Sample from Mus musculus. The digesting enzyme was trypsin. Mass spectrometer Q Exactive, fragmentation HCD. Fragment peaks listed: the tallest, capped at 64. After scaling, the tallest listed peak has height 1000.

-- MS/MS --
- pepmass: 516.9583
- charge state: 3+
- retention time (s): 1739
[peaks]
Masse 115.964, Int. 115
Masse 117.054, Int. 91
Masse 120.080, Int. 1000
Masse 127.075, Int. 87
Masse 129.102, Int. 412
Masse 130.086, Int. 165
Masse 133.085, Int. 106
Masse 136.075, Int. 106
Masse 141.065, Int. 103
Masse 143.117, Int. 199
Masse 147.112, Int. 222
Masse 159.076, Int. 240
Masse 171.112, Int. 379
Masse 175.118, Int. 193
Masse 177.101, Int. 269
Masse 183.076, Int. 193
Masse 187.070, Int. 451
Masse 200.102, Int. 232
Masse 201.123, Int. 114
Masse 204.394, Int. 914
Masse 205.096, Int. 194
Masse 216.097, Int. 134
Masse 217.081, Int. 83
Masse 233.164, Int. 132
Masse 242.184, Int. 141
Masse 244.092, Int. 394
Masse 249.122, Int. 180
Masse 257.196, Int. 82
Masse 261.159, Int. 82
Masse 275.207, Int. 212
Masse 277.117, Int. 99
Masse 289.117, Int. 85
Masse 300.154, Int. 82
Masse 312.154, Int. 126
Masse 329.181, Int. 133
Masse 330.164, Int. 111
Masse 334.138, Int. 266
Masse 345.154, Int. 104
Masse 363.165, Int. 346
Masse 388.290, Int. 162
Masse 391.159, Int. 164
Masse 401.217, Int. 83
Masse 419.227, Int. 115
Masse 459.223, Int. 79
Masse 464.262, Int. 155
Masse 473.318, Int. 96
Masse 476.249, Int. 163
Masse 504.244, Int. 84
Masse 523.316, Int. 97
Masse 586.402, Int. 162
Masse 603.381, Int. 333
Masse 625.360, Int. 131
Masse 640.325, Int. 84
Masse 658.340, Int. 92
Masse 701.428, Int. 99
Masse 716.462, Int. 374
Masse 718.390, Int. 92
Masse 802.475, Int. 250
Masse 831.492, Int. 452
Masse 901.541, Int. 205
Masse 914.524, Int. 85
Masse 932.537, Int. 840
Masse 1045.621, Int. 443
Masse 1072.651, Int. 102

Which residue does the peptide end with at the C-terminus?
K = lysine.

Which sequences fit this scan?
IGEGFLTDLSQLKK
Chance of being right: 99%

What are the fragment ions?
| m/z | ion |
|---|---|
| 120.08 | immonium F |
| 932.54 | y8 |
| 831.49 | y7 |
| 1045.62 | y9 |
| 129.10 | y1-H2O |
| 244.09 | internal GEG |
| 171.11 | b2 |
| 716.46 | y6 |
| 603.38 | y5 |
| 334.14 | internal EGF |
| 147.11 | y1 |
| 275.21 | y2 |
| 143.12 | a2 |
| 130.09 | y1-NH3 |
| 391.16 | internal GEGF |
| 476.25 | a5 |
| 388.29 | y3 |
| 329.18 | internal LSQ |
| 625.36 | y11 2+ |
| 312.15 | internal LTD-H2O |
| 419.23 | internal GFLT |
| 330.16 | internal LTD |
| 523.32 | y9 2+ |
| 914.52 | y8-H2O |
| 504.24 | b5 |
| 300.15 | b3 |
| 257.20 | y2-H2O |

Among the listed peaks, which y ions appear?
y1, y2, y3, y5, y6, y7, y8, y9 and y11.

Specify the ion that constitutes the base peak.
m/z 120.080 represents immonium F, namely the immonium ion of phenylalanine.

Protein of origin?
Glycogen phosphorylase, brain form (Pygb, Q8CI94), residues 508 to 521.